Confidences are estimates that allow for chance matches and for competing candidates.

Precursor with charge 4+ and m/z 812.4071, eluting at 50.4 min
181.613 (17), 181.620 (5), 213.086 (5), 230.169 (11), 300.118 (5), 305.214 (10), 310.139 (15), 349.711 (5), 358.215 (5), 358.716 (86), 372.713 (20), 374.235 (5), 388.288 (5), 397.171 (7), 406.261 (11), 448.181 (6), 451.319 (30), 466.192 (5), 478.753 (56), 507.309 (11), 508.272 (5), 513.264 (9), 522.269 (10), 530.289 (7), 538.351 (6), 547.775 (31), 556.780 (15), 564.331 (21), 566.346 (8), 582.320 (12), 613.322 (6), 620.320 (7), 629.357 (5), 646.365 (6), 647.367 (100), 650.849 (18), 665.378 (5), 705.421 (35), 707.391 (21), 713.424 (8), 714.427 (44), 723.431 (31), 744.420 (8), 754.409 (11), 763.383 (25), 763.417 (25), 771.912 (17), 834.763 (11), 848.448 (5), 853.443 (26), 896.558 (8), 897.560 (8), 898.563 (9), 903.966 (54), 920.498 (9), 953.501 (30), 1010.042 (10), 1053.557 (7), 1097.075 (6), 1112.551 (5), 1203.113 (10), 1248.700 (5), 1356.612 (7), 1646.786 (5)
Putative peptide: [TMTpro]-TTGT[Phospho]PPDSSLVTYELHSRPEQDK[TMTpro] [near certain, 98%]
Molecular formula: C125[13C]14H223N32[15N]4O50P; Calculated monoisotopic mass: 3245.6102 Da; Precursor mass error: -3.4 ppm; Explained intensity: 46%; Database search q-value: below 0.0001; Organism: Homo sapiens; Observed mass: 3245.599 Da
Assigned peaks: y1 (451.319), y2 (566.346), y5 (920.498), y7²⁺ (582.320), y8²⁺ (650.849), y9²⁺ (707.391), y10²⁺ (771.912), y11²⁺ (853.443), y12²⁺ (903.966), y13²⁺ (953.501), y14²⁺ (1010.042), y15²⁺ (1053.557), y16²⁺ (1097.075), y18²⁺ (1203.113), y19³⁺ (834.763), b1 (406.261), b2 (507.309), b3 (564.331), y6-NH3²⁺ (530.289), b4-H3PO4 (647.367), b5-H3PO4 (744.420), internal PD (213.086), internal PDS (300.118), internal PPD (310.139), internal PPDS (397.171), intact tag (305.214)

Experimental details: The analysed material came from Homo sapiens. Protein digestion was performed with trypsin. MS2 spectra: HCD, acquired on Orbitrap Eclipse.